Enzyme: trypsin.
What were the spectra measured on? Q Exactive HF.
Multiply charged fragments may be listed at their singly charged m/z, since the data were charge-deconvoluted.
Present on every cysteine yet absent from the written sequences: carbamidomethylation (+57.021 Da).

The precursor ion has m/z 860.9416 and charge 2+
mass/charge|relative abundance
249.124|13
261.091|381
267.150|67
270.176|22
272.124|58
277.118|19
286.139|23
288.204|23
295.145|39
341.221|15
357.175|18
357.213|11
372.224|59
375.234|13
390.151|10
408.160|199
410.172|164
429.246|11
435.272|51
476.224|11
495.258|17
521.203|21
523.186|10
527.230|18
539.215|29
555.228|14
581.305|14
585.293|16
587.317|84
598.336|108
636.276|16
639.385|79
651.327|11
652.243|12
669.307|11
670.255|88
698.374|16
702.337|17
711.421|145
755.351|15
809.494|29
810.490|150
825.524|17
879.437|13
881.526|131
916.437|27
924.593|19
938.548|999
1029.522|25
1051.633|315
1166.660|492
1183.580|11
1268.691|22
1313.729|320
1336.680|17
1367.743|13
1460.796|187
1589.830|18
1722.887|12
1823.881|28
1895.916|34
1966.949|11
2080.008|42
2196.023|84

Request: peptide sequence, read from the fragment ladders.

With a charge of 2+, the precursor at m/z 860.9416 amounts to 1719.869 Da as a neutral molecule.

Here is the y series, read from the C-terminus and starting from water plus a proton (19.018):
y2 288.204: +269.186 = a gap (could be L/I + R, in either order)
y3 435.272: +147.068 = F
y4 598.336: +163.064 = Y
y5 711.421: +113.085 = L/I
y6 810.490: +99.069 = V
y7 881.526: +71.036 = A
y8 938.548: +57.022 = G
y9 1051.633: +113.085 = L/I
y10 1166.660: +115.027 = D
y11 1313.729: +147.069 = F
y12 1460.796: +147.067 = F
y13 1589.830: +129.034 = E
The last y ion falls 131.05 short of MH+, which corresponds to M

Reading from the N-terminal end, the b series starts at a proton (1.007):
b2 261.091: +260.084 = a gap (could be E + M, in either order)
b3 408.160: +147.069 = F
b4 555.228: +147.068 = F
b5 670.255: +115.027 = D

That gives MEFFDLGAVLYF<269.186>; these steps do not settle the rest. Any L could be I.

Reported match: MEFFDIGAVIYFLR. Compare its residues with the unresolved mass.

- LR: calculated 269.185, observed 269.186
Its calculated mass is 1719.869 Da, and the precursor gives 1719.869.

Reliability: confident
Interpreted peaks:
- int. EF-28, 249.124
- b2, 261.091
- int. FF-28, 267.150
- int. EF, 277.118
- int. DIG, 286.139
- y2, 288.204
- int. FF, 295.145
- int. IGAV, 341.221
- int. DIGA, 357.175
- b3-18, 390.151
- b3, 408.160
- int. FFD, 410.172
- y3, 435.272
- a4, 527.230
- int. EFFD, 539.215
- b4, 555.228
- y4-17, 581.305
- y4, 598.336
- b5-18, 652.243
- b5, 670.255
- y5, 711.421
- y6, 810.490
- y7, 881.526
- y8, 938.548
- y9, 1051.633
- y10, 1166.660
- y11, 1313.729
- y12, 1460.796
- y13, 1589.830